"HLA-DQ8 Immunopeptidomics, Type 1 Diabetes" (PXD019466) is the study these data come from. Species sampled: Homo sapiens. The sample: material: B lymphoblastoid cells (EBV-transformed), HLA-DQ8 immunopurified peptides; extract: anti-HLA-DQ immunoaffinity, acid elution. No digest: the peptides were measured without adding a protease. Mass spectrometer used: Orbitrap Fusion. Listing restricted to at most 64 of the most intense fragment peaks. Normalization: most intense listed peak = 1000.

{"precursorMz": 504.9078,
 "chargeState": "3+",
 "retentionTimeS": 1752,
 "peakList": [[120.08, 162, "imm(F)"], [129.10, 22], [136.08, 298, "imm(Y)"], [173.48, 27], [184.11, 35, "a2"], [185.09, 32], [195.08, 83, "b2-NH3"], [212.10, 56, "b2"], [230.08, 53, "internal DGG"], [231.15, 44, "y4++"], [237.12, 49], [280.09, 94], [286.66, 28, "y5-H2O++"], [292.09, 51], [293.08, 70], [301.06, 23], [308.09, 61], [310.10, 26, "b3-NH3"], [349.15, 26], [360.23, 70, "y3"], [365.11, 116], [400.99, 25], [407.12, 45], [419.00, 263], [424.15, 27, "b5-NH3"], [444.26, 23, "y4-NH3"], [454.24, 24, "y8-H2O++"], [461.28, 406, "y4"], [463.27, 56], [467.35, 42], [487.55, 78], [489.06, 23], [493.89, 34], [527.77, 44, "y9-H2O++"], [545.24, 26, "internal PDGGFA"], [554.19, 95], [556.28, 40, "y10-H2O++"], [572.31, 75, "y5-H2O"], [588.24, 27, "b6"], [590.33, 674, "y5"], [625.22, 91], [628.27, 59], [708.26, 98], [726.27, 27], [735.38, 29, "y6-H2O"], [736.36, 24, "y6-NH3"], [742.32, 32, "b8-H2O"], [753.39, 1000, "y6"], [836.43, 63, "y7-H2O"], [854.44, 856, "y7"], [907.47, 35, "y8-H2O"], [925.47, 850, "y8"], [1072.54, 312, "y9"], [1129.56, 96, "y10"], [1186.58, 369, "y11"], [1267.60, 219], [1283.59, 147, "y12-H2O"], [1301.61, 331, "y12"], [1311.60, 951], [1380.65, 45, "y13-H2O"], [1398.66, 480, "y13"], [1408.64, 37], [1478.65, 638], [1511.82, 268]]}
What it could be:
1. NPDGGFATYETKRG	high, 99%
Calculated mass: 1511.7005 Da; Precursor mass error: +0.7 ppm; Matched intensity: 66%; Bond coverage: 11 of 13; Taxon: Homo sapiens